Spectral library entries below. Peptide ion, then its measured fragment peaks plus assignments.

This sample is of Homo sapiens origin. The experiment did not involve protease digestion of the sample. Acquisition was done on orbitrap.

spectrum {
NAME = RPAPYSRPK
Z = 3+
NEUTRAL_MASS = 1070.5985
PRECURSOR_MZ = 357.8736
110.071/0.14
112.087/0.07 Imm-R-NH3
116.071/0.03
129.102/0.14 y1-H2O+
130.086/0.04 y1-NH3+
132.102/0.04
136.076/0.06 Imm-Y
141.102/0.02 internal-PA-CO
147.113/0.03 y1+
155.081/0.02
157.108/0.05
169.097/0.02 internal-PA
183.149/0.03
187.108/0.03
194.129/0.02
195.113/0.07
203.081/0.03
222.161/0.02
226.156/0.19 y2-H2O+
227.114/0.09
229.165/0.03
233.129/0.04
237.135/0.02 b2-NH3+
244.141/0.07 internal-SR
244.166/0.08 y2+
248.140/0.02
254.162/0.16 b2+
263.881/0.02
266.150/0.03 internal-PAP
266.162/0.02
275.125/0.03
279.193/0.06
286.011/0.03
297.203/0.15 a3+
307.165/0.03
307.188/0.07 b3-H2O+
311.146/0.02
312.156/0.02
325.198/1.00 b3+
360.029/0.03
373.183/0.02
400.267/0.03 y3+
406.731/0.02
407.203/0.07 internal-YSR
469.289/0.02 y4-H2O+
470.271/0.05 y4-NH3+
487.299/0.47 y4+
487.328/0.02
504.256/0.03 internal-PYSR
522.265/0.09
529.237/0.03
557.319/0.02 a5+
573.006/0.05
575.004/0.08
585.313/0.02 b5+
619.353/0.04
632.352/0.04 y5-H2O+
633.336/0.03 y5-NH3+
650.362/0.41 y5+
715.317/0.05
747.415/0.17 y6+
922.182/0.02
1071.585/0.06
1073.322/0.02
}
Assignment confidence: high

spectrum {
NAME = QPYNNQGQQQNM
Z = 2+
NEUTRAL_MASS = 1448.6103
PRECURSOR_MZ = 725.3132
110.071/0.81
112.051/0.31
115.087/0.17
120.081/0.15
126.055/0.18
127.039/0.24
129.102/0.82
136.062/0.49
136.076/1.00 Imm-Y
142.948/0.32
149.045/0.19
150.058/0.33 y1+
155.082/0.16
157.097/0.18
169.097/0.20
181.097/0.20
205.064/0.17
208.108/0.31 b2-H2O+
209.092/0.34 b2-NH3+
216.088/0.16
225.043/0.17
225.098/0.18
226.082/0.27
226.119/0.16 b2+
230.049/0.20
239.114/0.26
244.093/0.15
247.075/0.37 y2-NH3+
253.165/0.28
257.125/0.67
264.100/0.33 y2+
278.114/0.16
281.051/0.16
297.119/0.16
299.062/0.70
311.146/0.32
333.103/0.24
354.141/0.16
355.125/0.25
359.029/0.28
371.171/0.47 b3-H2O+
374.149/0.23 y3-H2O+
375.130/0.22 y3-NH3+
415.037/0.23
479.188/0.62
483.266/0.18
485.214/0.23 b4-H2O+
583.214/0.30
599.259/0.29 b5-H2O+
600.239/0.40 b5-NH3+
617.267/0.27 b5+
727.316/0.25 b6-H2O+
728.305/0.27 b6-NH3+
768.294/0.21
784.339/0.35 b7-H2O+
785.321/0.57 b7-NH3+
802.346/0.20 b7+
884.400/0.17
912.397/0.35 b8-H2O+
930.410/0.18 b8+
1040.458/0.23 b9-H2O+
1179.520/0.18
1179.623/0.18
1283.538/0.15 b11-NH3+
}
Assignment confidence: high

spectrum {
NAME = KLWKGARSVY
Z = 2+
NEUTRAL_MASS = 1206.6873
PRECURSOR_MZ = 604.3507
110.071/0.27
111.044/0.06
115.087/0.03
120.081/0.08
129.102/0.76
136.076/0.16 Imm-Y
141.102/0.06
147.113/0.03
159.092/0.13 Imm-W
165.055/0.04
173.128/0.03
175.119/0.02
177.112/0.02
182.081/0.10 y1+
197.165/0.10
214.192/0.02 a2+
224.176/0.05 b2-H2O+
225.160/0.03 b2-NH3+
227.031/0.03
242.187/0.04 b2+
261.133/0.02
263.154/0.04
265.164/0.14
270.160/0.06
281.197/0.04
285.168/0.02 internal-GAR
298.155/0.08
300.171/0.03 internal-LW
309.133/0.03
315.182/0.05 internal-WK
339.113/0.04
369.261/0.02
400.271/0.02 a3+
413.263/0.02 internal-KGAR
428.266/0.06 b3+
447.244/0.03
461.251/0.06
489.278/0.02
491.290/0.11
504.760/0.03
522.820/0.02
540.302/0.02 y9++
595.319/0.03 y5+
595.840/0.02 precursor-NH3++
617.373/0.03
652.342/0.69 y6+
686.398/0.02
757.445/0.05
763.411/0.06 y7-NH3+
773.450/0.07
780.436/0.66 y7+
785.442/0.02
800.437/0.05
801.444/0.16
803.453/0.07
916.535/0.03
948.505/0.02 y8-H2O+
949.493/0.04 y8-NH3+
966.516/1.00 y8+
998.631/0.08
1079.599/0.39 y9+
1089.583/0.02
1179.569/0.02
1207.706/0.13
}
Assignment confidence: high